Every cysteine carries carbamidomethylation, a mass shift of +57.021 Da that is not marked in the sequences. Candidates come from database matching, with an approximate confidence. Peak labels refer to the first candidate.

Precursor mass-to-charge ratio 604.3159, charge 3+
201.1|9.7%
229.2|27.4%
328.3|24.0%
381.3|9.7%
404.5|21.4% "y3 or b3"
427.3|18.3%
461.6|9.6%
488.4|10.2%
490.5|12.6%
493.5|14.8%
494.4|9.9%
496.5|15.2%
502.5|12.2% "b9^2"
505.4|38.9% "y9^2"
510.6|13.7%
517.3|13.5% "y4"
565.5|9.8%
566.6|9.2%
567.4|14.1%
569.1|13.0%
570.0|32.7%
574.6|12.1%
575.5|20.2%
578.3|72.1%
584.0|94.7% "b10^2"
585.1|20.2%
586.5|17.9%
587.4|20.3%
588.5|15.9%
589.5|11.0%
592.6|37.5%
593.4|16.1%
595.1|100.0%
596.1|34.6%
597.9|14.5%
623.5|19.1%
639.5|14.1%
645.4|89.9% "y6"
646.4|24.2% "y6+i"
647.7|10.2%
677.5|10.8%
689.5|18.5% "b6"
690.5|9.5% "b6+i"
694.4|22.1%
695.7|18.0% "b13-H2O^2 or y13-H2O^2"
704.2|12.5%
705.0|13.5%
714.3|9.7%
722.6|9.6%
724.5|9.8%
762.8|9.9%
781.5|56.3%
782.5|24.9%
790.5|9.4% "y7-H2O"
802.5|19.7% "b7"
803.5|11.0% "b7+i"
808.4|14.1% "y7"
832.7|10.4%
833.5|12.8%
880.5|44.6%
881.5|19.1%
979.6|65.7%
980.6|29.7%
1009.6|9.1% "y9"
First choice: KQFGDLISNYGAIQEK
Est. probability: 99%
Elemental formula: C81H127N21O26
Measured neutral mass: 1809.926 Da
Residues the ladder does not order: K1-L6, S8-N9, G11-A12, I13-K16

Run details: The specimen is from Magallana gigas. Recorded for this sample: material: gill mitochondria; extract: phosphoprotein-enriched mitochondrial proteins. Digest: trypsin. Fragment masses are of low resolution, good to about 0.5 m/z.